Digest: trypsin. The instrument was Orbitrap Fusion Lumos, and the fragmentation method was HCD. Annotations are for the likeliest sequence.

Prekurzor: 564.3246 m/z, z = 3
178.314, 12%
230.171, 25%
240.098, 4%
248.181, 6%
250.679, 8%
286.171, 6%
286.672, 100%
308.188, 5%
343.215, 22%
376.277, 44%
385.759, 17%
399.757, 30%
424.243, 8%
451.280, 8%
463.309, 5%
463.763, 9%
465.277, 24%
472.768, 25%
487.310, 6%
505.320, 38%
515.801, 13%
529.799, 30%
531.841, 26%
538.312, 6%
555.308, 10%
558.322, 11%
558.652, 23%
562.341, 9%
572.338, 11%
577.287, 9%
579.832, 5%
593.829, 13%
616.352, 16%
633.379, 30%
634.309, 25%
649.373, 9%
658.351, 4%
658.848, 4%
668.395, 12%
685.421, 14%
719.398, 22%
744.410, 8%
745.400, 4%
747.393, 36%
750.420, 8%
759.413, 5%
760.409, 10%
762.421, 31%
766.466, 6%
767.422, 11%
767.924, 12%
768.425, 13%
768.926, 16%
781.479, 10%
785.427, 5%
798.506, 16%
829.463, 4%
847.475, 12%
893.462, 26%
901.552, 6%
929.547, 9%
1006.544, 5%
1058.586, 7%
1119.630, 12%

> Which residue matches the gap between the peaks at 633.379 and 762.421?
The match is glutamate (E): gap 129.042, residue mass 129.043.

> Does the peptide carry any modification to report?
Yes. Present: a TMT 6/10/11-plex tag on the N-terminus and a TMT 6/10/11-plex tag on K10.

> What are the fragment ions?
* 230.171 = cleaved tag
* 286.672 = b3++
* 308.188 = y3-H2O++
* 343.215 = b4++
* 376.277 = y1
* 399.757 = b5++
* 465.277 = b6++
* 487.310 = y2-H2O
* 505.320 = y2
* 529.799 = b7++
* 555.308 = b3-NH3
* 558.322 = precursor-H2O+++
* 558.652 = precursor-NH3+++
* 572.338 = b3
* 593.829 = b8++
* 616.352 = y3-NH3
* 633.379 = y3
* 658.351 = b9++
* 658.848 = b9++ M+1
* 668.395 = b4-NH3
* 685.421 = b4
* 744.410 = y4-H2O
* 745.400 = y4-NH3
* 762.421 = y4
* 781.479 = b5-NH3
* 798.506 = b5
* 893.462 = y5
* 901.552 = a6
* 929.547 = b6
* 1006.544 = y6
* 1058.586 = b7
* 1119.630 = y7

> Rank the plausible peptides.
  (+229.16)-RADIIMEQEK(+229.16), probability 0.99

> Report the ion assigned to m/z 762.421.
m/z 762.421 is labelled y4, which refers to the last 4 residues (EQEK), charge 1+.

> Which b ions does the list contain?
b3, b4, b5, b6, b7, b8 and b9.